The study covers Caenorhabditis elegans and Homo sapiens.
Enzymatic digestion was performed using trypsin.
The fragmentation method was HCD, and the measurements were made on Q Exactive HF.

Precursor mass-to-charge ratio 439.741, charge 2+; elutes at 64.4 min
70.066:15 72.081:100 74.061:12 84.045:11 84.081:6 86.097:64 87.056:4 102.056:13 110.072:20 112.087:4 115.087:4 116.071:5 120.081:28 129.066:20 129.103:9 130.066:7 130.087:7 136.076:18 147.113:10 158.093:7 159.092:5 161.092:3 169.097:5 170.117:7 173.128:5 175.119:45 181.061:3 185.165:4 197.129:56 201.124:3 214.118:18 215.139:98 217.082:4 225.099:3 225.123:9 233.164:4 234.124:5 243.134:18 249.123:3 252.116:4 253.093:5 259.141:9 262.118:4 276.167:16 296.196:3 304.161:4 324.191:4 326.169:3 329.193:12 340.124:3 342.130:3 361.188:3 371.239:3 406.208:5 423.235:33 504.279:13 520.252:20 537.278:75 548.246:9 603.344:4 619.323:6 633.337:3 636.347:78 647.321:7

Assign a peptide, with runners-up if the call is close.
EIVNFTR
Conf.: confident, 99%

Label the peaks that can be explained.
72.081 [V immonium], 74.061 [T immonium], 84.045 [E-H2O immonium], 86.097 [L/I immonium], 87.056 [N immonium], 102.056 [a1], 112.087 [R-NH3 immonium], 120.081 [F immonium], 158.093 [y1-NH3], 175.119 [y1], 214.118 [VN internal], 215.139 [a2], 225.123 [b2-H2O], 234.124 [NF-CO internal], 243.134 [b2], 249.123 [FT internal], 259.141 [y2-NH3], 262.118 [NF internal], 276.167 [y2], 324.191 [b3-H2O], 361.188 [VNF internal], 406.208 [y3-NH3], 423.235 [y3], 520.252 [y4-NH3], 537.278 [y4], 619.323 [y5-NH3], 636.347 [y5]

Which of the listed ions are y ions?
y1, y2, y3, y4 and y5.

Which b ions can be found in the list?
b2.